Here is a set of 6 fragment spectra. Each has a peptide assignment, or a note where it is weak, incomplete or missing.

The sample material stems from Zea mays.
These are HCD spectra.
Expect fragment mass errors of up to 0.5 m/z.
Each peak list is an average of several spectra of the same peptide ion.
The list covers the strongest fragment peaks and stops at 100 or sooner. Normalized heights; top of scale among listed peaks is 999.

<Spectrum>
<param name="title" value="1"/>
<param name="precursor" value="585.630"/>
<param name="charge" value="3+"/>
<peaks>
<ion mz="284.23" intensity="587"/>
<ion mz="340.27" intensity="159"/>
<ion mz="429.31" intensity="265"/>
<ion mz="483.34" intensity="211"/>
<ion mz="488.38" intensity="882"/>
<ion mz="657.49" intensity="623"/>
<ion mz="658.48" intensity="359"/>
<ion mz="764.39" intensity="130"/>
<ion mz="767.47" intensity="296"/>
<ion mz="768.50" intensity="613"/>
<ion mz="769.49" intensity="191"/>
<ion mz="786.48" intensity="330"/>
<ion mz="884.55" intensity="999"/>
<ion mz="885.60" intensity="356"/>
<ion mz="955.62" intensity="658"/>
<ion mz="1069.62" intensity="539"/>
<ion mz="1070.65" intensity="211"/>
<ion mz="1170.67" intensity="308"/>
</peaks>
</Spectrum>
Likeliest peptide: EELAAATNAVQELMHK
Confidence in the match: probable
Mods: none
Calculated mass: 1753.8669 Da
Matched intensity: 59%
Matched peaks: 284.23 -> y2, 657.49 -> y5, 767.47 -> y6-H2O, 884.55 -> y7, 885.60 -> y7 13C, 955.62 -> y8, 1069.62 -> y9, 1070.65 -> y9 13C, 1170.67 -> y10

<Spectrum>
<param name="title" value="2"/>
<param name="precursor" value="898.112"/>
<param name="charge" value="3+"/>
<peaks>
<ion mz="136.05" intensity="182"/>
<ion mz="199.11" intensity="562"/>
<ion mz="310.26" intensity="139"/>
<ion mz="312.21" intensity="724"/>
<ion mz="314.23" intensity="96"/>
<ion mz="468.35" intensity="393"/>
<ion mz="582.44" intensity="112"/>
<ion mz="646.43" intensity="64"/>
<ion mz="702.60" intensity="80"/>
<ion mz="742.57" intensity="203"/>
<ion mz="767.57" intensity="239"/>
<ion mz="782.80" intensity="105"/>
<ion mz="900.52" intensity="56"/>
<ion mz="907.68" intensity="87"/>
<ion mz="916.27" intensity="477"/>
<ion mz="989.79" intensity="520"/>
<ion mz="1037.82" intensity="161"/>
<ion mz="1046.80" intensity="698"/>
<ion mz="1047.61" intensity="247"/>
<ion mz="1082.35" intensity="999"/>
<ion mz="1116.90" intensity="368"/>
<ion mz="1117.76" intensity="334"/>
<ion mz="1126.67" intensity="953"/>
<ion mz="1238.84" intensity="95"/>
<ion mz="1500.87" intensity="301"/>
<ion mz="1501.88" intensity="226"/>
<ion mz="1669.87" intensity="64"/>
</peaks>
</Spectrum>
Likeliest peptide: ESLLSANFTNDPHRDVESVLTGYK
Confidence in the match: probable
Mods: none
Calculated mass: 2691.3140 Da
Matched intensity: 73%
Matched peaks: 136.05 -> immonium Y, 199.11 -> b2-H2O, 310.26 -> y2, 312.21 -> b3-H2O, 468.35 -> y4, 702.60 -> y12++, 767.57 -> y7, 916.27 -> y16++, 989.79 -> y17++, 1037.82 -> y18-H2O++, 1046.80 -> y18++, 1082.35 -> y19++, 1116.90 -> y20-H2O++, 1238.84 -> y22++, 1500.87 -> y13, 1501.88 -> y13 13C, 1669.87 -> a15

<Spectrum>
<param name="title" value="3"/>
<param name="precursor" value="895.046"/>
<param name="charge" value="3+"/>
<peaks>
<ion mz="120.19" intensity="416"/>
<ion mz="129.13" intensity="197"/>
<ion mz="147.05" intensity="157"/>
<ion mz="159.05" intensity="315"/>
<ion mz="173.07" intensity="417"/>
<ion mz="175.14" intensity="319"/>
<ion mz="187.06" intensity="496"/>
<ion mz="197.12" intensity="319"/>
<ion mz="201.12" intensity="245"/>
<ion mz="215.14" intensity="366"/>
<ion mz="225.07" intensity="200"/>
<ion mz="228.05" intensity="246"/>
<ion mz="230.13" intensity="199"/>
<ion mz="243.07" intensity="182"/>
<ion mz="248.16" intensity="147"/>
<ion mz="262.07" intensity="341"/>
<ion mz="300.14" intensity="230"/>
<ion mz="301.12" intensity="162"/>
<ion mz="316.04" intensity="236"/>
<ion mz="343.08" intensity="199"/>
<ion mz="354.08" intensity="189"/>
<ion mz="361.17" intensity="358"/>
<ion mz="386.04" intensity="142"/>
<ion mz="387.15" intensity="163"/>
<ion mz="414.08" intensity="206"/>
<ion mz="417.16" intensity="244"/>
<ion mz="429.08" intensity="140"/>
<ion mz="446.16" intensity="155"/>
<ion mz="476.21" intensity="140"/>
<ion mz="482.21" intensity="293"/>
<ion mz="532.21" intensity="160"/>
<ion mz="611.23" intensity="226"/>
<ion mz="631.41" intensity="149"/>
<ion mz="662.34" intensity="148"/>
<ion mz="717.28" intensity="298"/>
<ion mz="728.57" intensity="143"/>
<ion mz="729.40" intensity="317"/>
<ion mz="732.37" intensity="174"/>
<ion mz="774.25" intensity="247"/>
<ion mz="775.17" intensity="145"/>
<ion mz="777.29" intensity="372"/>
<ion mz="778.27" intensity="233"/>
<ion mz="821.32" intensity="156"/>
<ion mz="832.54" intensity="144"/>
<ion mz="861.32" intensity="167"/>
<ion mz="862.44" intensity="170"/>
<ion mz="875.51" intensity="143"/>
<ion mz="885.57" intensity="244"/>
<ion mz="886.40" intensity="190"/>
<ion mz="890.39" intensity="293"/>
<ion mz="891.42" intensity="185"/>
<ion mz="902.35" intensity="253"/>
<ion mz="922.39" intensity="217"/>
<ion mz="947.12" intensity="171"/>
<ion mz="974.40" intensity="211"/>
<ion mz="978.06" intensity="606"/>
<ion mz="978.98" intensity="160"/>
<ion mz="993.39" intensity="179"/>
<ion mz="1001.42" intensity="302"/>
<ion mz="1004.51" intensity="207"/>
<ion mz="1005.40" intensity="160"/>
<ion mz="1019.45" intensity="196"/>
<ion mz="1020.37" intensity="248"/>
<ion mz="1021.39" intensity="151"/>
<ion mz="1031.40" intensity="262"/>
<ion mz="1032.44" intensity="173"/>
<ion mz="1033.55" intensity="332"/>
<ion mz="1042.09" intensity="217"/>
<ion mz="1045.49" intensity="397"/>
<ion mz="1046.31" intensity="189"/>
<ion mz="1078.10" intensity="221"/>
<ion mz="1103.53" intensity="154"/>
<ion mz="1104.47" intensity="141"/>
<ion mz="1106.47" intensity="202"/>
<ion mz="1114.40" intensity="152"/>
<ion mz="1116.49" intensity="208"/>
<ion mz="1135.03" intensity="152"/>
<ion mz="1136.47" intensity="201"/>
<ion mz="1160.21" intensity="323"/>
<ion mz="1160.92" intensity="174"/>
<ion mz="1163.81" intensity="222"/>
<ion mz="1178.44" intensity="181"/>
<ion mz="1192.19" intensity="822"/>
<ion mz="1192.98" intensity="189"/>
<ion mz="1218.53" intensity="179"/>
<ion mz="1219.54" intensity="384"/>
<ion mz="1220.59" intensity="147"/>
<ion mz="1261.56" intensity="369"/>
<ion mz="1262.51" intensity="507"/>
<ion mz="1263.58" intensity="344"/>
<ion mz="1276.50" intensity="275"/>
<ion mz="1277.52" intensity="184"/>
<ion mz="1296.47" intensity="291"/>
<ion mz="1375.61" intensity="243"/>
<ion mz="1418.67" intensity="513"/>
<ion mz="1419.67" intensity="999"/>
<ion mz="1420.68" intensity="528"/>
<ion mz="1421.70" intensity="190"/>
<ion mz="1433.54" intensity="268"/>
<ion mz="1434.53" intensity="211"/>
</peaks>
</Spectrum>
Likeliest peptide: DALGGDAQ[Deamidated]GAM[Oxidation]FVHC[Carbamidomethyl]DVTSEEDVSR
Confidence in the match: confident
Mods: deamidation on Q8, oxidation on M11 and carbamidomethylation on C15
Calculated mass: 2682.1174 Da
Matched intensity: 26%
Matched peaks: 120.19 -> immonium F, 159.05 -> a2, 175.14 -> y1, 187.06 -> b2, 262.07 -> y2, 300.14 -> b3, 361.17 -> y3, 476.21 -> y4, 717.28 -> y12++ or y6-NH3, 729.40 -> b8, 774.25 -> b15++, 821.32 -> y7, 922.39 -> y8, 978.06 -> y17++, 1004.51 -> b11 or y9-NH3, 1078.10 -> y19++, 1136.47 -> y10, 1192.19 -> y22++, 1296.47 -> y11, 1433.54 -> y12, 1434.53 -> y12 13C

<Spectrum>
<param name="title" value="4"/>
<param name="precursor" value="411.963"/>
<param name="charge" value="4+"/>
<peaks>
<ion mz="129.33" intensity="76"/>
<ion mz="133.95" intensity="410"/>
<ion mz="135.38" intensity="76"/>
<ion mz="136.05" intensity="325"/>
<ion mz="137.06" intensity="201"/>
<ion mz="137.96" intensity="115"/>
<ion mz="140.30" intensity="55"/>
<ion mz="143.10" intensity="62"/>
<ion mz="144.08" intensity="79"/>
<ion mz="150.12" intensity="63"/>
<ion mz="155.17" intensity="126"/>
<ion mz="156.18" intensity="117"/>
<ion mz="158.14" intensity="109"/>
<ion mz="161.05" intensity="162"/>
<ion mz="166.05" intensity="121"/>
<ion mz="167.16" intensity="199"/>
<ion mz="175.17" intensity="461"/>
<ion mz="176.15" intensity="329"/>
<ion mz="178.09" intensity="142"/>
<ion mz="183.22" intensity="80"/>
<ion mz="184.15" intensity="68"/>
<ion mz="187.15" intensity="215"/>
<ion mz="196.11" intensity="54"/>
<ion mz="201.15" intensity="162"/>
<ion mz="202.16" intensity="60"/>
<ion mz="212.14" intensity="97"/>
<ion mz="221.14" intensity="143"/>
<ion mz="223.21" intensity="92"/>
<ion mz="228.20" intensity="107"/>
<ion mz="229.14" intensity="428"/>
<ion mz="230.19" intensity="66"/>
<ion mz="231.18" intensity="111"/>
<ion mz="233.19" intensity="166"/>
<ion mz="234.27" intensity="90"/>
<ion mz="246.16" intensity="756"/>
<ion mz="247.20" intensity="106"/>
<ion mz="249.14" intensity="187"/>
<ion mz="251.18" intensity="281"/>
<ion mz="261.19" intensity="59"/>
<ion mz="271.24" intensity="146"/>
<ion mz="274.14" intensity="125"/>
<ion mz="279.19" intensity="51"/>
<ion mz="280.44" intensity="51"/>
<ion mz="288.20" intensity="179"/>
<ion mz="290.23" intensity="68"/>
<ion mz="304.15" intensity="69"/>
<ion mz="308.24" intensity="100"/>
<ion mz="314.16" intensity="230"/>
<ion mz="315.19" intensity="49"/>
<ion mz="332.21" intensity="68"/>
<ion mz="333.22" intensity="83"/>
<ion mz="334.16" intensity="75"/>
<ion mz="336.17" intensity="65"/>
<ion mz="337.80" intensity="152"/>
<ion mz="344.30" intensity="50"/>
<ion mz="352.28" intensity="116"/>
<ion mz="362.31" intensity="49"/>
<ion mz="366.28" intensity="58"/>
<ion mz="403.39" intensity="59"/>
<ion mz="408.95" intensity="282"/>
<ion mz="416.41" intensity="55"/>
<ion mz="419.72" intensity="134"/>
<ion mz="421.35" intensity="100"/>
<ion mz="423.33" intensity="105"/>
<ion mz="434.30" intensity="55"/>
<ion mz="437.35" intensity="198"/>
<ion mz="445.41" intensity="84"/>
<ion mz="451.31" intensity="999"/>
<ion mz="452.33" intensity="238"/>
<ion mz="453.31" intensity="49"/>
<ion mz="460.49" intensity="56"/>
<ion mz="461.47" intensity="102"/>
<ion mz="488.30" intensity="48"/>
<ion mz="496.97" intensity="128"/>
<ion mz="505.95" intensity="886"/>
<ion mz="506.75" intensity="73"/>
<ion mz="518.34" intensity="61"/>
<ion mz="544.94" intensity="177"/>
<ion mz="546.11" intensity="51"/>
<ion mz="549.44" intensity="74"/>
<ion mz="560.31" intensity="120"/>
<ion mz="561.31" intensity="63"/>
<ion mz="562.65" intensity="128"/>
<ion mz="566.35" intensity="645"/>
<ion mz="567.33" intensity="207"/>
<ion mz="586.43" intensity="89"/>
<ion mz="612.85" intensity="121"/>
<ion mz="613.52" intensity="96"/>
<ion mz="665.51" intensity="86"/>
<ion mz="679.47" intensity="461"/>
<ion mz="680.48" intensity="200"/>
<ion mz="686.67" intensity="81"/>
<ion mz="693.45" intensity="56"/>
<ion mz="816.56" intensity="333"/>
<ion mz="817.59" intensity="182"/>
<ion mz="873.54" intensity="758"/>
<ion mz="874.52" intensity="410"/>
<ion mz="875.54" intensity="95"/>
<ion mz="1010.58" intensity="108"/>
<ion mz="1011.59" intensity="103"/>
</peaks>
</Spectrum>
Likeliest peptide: C[Carbamidomethyl]LFTLHGHLDYIR
Confidence in the match: confident
Mods: carbamidomethylation on C1
Calculated mass: 1643.8242 Da
Matched intensity: 51%
Matched peaks: 136.05 -> immonium Y, 158.14 -> y1-NH3, 175.17 -> y1, 246.16 -> a2, 271.24 -> y2-NH3, 274.14 -> b2, 288.20 -> y2, 408.95 -> y6++ or y10+++, 421.35 -> b3, 434.30 -> y3-NH3, 437.35 -> y7++, 451.31 -> y3, 452.33 -> y3 13C, 505.95 -> y8++, 562.65 -> y9++, 566.35 -> y4, 567.33 -> y4 13C, 612.85 -> y10++, 679.47 -> y5, 680.48 -> y5 13C, 686.67 -> y11++, 816.56 -> y6, 817.59 -> y6 13C, 873.54 -> y7, 874.52 -> y7 13C, 1010.58 -> y8

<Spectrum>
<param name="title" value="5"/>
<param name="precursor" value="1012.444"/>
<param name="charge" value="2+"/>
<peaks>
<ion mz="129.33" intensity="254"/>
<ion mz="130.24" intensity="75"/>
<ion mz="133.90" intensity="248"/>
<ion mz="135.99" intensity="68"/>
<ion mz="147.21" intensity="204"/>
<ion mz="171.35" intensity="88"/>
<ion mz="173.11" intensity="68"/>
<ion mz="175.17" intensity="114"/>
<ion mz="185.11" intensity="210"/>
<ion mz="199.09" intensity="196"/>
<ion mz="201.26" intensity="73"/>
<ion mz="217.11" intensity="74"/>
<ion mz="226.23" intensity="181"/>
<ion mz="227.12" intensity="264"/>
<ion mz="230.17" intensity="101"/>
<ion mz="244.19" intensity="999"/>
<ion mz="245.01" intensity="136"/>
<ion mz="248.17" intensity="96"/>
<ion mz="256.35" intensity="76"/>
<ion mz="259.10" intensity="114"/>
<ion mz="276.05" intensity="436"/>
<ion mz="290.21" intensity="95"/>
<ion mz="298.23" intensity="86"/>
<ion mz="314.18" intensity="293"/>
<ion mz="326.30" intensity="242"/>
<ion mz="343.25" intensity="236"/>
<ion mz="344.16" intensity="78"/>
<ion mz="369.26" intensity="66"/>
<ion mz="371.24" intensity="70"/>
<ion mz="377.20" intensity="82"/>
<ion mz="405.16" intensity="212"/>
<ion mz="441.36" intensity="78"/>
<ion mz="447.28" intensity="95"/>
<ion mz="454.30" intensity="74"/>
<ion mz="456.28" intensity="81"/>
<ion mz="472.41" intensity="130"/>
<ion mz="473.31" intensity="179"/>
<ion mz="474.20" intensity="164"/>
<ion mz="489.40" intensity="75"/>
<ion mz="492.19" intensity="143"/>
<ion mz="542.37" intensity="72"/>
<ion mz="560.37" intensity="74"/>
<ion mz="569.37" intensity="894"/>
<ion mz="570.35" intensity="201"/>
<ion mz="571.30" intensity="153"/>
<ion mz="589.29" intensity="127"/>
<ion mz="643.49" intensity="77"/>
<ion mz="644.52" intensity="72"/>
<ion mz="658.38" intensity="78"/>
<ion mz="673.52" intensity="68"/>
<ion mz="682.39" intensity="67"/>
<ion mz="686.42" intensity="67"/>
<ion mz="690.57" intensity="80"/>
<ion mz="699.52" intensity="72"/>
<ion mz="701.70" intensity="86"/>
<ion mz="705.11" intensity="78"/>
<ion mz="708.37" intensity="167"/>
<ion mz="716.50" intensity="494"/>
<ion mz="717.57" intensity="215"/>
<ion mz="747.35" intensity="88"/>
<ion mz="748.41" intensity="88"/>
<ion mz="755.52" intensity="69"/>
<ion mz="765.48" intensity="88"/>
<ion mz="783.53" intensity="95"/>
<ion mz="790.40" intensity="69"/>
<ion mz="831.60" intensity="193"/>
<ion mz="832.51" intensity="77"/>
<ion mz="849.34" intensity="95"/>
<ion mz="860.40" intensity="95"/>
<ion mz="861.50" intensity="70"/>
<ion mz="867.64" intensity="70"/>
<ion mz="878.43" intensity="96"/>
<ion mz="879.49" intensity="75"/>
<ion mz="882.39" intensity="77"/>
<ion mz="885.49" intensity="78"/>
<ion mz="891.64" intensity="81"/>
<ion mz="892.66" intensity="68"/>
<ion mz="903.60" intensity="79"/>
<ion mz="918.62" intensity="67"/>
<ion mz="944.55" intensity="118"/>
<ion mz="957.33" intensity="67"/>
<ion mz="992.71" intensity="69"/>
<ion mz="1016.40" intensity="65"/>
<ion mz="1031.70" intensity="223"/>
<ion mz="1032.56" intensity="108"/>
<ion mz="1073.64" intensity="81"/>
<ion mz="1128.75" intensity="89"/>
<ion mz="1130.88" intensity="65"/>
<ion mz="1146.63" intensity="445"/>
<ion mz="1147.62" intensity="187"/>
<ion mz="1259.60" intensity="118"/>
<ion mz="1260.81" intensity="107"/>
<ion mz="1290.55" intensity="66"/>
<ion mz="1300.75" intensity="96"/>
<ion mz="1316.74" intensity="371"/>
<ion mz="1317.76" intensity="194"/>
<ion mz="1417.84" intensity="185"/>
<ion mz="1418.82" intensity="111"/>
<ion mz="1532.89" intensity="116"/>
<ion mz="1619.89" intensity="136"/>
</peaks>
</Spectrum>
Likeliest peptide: DC[Carbamidomethyl]ESDTGLDSLDFPEVPK
Confidence in the match: confident
Mods: carbamidomethylation on C2
Calculated mass: 2022.8728 Da
Matched intensity: 59%
Matched peaks: 147.21 -> y1, 226.23 -> y2-H2O, 227.12 -> y2-NH3, 244.19 -> y2, 248.17 -> a2, 259.10 -> b2-NH3, 276.05 -> b2, 326.30 -> y3-NH3, 343.25 -> y3, 377.20 -> a3, 405.16 -> b3, 454.30 -> y4-H2O, 472.41 -> y4, 492.19 -> b4, 569.37 -> y5, 570.35 -> y5 13C, 589.29 -> b5-H2O, 699.52 -> y6-NH3, 708.37 -> b6, 716.50 -> y6, 717.57 -> y6 13C, 747.35 -> b7-H2O, 831.60 -> y7, 832.51 -> y7 13C, 860.40 -> b8-H2O, 878.43 -> b8, 944.55 -> y8, 1031.70 -> y9, 1032.56 -> y9 13C, 1146.63 -> y10, 1147.62 -> y10 13C, 1259.60 -> y11, 1290.55 -> b12-H2O, 1316.74 -> y12, 1317.76 -> y12 13C, 1417.84 -> y13, 1418.82 -> y13 13C, 1532.89 -> y14, 1619.89 -> y15

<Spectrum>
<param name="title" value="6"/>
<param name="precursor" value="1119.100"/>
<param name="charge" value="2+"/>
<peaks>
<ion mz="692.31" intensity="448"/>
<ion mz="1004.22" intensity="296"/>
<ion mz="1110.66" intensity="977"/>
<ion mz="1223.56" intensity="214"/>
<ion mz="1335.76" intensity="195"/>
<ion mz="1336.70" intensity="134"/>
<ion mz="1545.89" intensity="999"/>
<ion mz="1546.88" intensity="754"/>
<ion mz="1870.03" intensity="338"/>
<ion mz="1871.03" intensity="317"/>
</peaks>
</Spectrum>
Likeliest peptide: ETHPNLPLILYASGSGGLLER
Confidence in the match: possible
Matched peaks: 692.31 -> b6, 1004.22 -> y19++, 1335.76 -> y13, 1336.70 -> y13 13C, 1545.89 -> y15, 1546.88 -> y15 13C, 1870.03 -> y18, 1871.03 -> y18 13C